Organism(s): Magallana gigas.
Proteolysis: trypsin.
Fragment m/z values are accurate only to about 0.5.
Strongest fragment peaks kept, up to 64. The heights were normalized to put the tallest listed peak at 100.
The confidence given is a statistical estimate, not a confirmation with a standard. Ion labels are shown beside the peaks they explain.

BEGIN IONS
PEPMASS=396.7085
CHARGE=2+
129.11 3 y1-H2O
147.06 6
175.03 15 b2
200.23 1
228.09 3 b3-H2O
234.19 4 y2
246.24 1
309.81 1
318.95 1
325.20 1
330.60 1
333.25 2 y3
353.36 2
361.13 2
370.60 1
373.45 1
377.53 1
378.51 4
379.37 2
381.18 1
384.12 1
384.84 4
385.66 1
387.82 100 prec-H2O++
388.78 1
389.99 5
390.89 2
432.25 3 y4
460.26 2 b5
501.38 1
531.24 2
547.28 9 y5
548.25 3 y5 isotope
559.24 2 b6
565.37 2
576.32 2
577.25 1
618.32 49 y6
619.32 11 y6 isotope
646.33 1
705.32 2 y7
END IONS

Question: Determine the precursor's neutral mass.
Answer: Applying (m/z − 1.00728) × 2 yields 791.402 Da.

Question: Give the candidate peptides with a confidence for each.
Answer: SSADVVSK (secure)

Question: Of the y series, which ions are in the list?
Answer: y2, y3, y4, y5, y6 and y7.